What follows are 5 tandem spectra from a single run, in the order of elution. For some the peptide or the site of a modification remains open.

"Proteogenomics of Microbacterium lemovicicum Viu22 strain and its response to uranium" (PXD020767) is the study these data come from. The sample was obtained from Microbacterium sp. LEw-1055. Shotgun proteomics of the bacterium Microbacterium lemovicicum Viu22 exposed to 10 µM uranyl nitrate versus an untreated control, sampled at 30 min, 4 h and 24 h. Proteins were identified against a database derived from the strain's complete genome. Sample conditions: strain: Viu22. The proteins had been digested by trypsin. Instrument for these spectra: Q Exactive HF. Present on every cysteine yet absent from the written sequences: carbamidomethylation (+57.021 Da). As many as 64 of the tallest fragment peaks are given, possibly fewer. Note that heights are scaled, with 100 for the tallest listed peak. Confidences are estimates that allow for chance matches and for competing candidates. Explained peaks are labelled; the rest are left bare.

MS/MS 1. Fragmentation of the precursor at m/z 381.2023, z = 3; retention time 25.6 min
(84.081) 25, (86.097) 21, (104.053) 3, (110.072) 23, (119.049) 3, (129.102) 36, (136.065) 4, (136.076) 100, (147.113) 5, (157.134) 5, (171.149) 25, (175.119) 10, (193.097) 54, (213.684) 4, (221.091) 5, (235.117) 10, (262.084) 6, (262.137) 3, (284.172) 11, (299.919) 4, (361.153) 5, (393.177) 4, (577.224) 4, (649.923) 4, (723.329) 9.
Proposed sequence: no peptide assigned

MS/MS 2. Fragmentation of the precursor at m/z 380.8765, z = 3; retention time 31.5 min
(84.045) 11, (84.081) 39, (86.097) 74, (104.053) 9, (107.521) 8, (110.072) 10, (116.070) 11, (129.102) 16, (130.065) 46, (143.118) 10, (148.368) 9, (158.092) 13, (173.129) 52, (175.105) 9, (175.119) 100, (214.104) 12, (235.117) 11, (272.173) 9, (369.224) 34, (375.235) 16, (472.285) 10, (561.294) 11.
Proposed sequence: no peptide assigned

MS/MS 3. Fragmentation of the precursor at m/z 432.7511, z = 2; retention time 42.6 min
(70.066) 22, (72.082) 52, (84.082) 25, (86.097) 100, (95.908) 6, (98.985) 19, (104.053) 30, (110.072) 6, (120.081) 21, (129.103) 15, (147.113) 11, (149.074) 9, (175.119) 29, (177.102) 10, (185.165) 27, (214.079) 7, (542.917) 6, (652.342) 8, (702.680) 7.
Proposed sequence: unknown

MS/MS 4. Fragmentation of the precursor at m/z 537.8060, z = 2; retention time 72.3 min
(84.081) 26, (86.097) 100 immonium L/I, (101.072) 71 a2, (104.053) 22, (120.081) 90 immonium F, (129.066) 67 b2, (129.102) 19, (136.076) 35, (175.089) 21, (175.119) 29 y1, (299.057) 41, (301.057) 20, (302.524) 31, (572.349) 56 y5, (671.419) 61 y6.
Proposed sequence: GAAGFVNAVLR [0.90]
Precursor error: -0.7 ppm; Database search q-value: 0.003

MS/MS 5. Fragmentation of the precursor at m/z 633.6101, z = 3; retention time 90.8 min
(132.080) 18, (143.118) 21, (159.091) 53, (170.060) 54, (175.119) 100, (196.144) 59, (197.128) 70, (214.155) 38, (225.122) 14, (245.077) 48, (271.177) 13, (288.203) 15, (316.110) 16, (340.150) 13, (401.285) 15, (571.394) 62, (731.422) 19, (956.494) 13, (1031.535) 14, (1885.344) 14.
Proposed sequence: no confident match